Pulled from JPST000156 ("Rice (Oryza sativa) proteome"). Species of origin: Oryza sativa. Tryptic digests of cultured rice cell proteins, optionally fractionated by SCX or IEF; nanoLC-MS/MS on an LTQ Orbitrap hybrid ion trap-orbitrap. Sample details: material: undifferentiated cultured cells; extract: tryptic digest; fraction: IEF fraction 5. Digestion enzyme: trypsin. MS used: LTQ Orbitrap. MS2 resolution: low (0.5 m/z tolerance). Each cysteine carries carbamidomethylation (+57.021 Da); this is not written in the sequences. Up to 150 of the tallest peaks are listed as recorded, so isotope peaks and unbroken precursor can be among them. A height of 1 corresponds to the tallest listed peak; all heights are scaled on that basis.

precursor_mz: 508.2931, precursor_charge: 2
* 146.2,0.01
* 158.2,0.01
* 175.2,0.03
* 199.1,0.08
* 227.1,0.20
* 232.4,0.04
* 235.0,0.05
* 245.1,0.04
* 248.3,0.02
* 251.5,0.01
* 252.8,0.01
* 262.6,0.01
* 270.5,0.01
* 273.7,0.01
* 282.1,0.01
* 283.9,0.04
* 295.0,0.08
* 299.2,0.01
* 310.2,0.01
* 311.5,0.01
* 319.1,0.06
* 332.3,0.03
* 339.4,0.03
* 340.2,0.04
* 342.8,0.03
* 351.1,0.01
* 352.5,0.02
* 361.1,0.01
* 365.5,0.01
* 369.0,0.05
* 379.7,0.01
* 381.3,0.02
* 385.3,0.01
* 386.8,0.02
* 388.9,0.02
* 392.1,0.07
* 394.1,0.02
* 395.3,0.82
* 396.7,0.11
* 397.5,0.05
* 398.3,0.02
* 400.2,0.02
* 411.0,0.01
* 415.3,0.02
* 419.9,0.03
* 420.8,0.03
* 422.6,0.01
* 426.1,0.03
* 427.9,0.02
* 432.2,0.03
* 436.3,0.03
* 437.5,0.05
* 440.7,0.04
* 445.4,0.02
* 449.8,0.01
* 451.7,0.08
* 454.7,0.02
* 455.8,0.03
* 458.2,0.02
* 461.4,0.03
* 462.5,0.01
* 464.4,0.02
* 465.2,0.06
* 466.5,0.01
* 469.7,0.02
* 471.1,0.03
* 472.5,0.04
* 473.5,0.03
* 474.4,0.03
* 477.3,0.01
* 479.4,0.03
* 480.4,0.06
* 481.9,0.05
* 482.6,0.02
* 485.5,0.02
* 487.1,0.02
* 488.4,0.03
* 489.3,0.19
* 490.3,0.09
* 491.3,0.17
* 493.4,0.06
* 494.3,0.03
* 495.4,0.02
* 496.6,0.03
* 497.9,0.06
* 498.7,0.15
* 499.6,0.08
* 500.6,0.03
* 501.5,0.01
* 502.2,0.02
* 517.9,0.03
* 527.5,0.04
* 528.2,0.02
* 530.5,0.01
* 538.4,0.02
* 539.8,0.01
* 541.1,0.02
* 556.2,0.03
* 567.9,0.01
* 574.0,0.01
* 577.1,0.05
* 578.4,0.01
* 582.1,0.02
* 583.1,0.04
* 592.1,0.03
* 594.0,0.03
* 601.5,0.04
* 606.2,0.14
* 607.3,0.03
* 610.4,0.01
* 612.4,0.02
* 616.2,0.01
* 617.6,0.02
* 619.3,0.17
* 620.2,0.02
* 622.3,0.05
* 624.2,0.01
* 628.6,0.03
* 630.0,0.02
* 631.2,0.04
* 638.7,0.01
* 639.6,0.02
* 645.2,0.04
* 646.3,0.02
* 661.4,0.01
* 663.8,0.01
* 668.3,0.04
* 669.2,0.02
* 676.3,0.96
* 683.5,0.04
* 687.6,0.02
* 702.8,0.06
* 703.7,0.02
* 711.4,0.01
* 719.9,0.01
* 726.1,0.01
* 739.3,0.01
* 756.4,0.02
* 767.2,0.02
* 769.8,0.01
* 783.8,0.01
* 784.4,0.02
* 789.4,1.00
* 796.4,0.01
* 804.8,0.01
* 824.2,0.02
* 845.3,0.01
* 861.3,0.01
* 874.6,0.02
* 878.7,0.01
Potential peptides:
1. LLLGLNCGR (99%)
Molecular formula: C43H78N14O12S | Precursor mass error: +7.1 ppm | Bonds covered: 5 of 8 | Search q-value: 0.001 | Protein match: Beta-ureidopropionase (OJ1753_E03.112, B9FX93) | Precursor neutral mass: 1014.572 Da
Annotated peaks: y1 (175.2), y3 (392.1), y5 (619.3), y6 (676.3), y7 (789.4), y7++ (395.3), b2 (227.1), b3 (340.2), y4-NH3 (489.3), a2 (199.1), y5 iso1 (620.2)